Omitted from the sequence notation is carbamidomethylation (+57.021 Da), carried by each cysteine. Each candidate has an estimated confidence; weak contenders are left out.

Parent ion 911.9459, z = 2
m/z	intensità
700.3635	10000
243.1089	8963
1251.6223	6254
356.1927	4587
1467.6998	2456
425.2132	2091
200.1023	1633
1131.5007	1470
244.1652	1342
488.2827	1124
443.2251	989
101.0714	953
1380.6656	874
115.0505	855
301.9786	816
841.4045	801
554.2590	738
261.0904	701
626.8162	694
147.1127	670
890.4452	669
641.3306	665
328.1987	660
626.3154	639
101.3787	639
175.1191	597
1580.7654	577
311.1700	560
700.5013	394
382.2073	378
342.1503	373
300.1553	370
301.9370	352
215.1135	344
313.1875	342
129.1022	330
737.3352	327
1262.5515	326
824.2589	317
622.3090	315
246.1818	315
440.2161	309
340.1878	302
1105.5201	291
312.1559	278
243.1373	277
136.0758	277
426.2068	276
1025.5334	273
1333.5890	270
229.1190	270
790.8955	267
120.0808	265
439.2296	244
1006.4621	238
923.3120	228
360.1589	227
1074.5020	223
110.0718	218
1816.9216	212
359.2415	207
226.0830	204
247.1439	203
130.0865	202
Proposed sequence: [+43.0058]-AQISEPELAAEHEEVK
Est. probability: 85%
PTMs: carbamylation on the N-terminus | Calculated monoisotopic mass: 1821.8745 Da | Error: +1.5 ppm | Intensity explained: 56% | Bonds covered: 10 of 15 | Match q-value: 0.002
Peaks accounted for:
147.1127  y1
246.1818  y2
641.3306  y5
841.4045  y7
1025.5334  y9
1251.6223  y11
626.3154  y11^2
1380.6656  y12
1467.6998  y13
790.8955  y14^2
115.0505  b1
243.1089  b2
356.1927  b3
443.2251  b4
129.1022  y1-H2O
130.0865  y1-NH3
226.0830  b2-NH3
425.2132  b4-H2O
554.2590  b5-H2O
215.1135  a2
328.1987  a3
229.1190  int EV
340.1878  int PEL
101.0714  immonium Q
110.0718  immonium H
626.8162  y11^2 M+1

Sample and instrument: Species: Arabidopsis thaliana. Conditions of this sample: strain: Columbia-0; genotype: wild type. The digestion used trypsin. Instrument: Q Exactive HF, HCD.